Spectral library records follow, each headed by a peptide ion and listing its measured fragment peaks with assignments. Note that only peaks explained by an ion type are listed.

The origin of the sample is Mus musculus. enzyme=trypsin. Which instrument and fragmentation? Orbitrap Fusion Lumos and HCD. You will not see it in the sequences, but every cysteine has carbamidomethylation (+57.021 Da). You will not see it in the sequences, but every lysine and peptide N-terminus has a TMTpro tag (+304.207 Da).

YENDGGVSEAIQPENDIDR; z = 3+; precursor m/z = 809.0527
1) 175.119 <35> (y1+)
2) 217.082 <12> (int(SE))
3) 288.119 <11> (int(SEA))
4) 403.229 <25> (y3+)
5) 456.171 <6> (int(PEND))
6) 468.278 <15> (b1+)
7) 484.725 <10> (y8-H2O++)
8) 597.321 <8> (b2+)
9) 632.300 <14> (y5+)
10) 711.360 <8> (b3+)
11) 761.342 <13> (y6+)
12) 826.390 <27> (b4+)
13) 841.368 <7> (y7-NH3+)
14) 858.395 <100> (y7+)
15) 883.413 <14> (b5+)
16) 922.429 <8> (b6-H2O+)
17) 940.432 <89> (b6+)
18) 968.443 <8> (y8-H2O+)
19) 969.424 <21> (y8-NH3+)
20) 986.450 <26> (y8+)
21) 1039.504 <25> (b7+)
22) 1099.536 <18> (y9+)
23) 1108.526 <11> (b8-H2O+)
24) 1170.574 <12> (y10+)
25) 1255.569 <11> (b9+)
26) 1326.615 <8> (b10+)
27) 1386.652 <7> (y12+)
Estimated probability: 0.99

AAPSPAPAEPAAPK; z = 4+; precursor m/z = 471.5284
1) 141.102 <23> (int(AP-CO))
2) 169.097 <54> (int(AP))
3) 240.134 <9> (int(APA))
4) 266.151 <5> (int(PAP))
5) 274.690 <78> (y2++)
6) 298.140 <52> (int(PAE))
7) 305.214 <11> (tag ion)
8) 337.187 <5> (int(PAPA))
9) 348.257 <4> (a1+)
10) 369.177 <4> (int(APAE))
11) 376.252 <25> (b1+)
12) 395.192 <11> (int(PAEP))
13) 447.289 <72> (b2+)
14) 451.320 <66> (y1+)
15) 466.230 <16> (int(PAPAE))
16) 548.373 <100> (y2+)
17) 603.378 <5> (a4+)
18) 613.364 <23> (b4-H2O+)
19) 619.410 <6> (y3+)
20) 631.374 <32> (b4+)
21) 771.466 <6> (a6+)
22) 781.454 <7> (b6-H2O+)
23) 799.464 <38> (b6+)
24) 1096.593 <4> (b9+)
Estimated probability: 0.99

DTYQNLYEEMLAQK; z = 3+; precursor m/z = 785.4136
1) 136.076 <45> (immonium Y)
2) 451.320 <100> (y1+)
3) 562.354 <30> (y2-NH3+)
4) 579.378 <51> (y2+)
5) 650.418 <82> (y3+)
6) 684.353 <35> (b3+)
7) 812.415 <32> (b4+)
8) 926.455 <67> (b5+)
9) 1039.536 <87> (b6+)
Estimated probability: 0.99

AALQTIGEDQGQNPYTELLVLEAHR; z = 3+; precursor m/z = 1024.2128
1) 175.119 <48> (y1+)
2) 212.104 <22> (int(NP))
3) 233.129 <27> (int(PY-CO))
4) 244.094 <34> (int(DQ))
5) 261.123 <20> (int(PY))
6) 376.252 <59> (b1+)
7) 383.215 <34> (y3+)
8) 447.287 <76> (b2+)
9) 512.259 <30> (y4+)
10) 560.373 <100> (b3+)
11) 625.343 <57> (y5+)
12) 688.433 <98> (b4+)
13) 724.410 <54> (y6+)
14) 771.470 <28> (b5-H2O+)
15) 789.479 <98> (b5+)
16) 837.495 <46> (y7+)
17) 884.553 <36> (b6-H2O+)
18) 902.561 <67> (b6+)
19) 950.576 <31> (y8+)
20) 1079.622 <27> (y9+)
21) 1180.670 <64> (y10+)
22) 1203.659 <25> (b9+)
23) 1343.734 <23> (y11+)
24) 1440.788 <59> (y12+)
Estimated probability: 0.99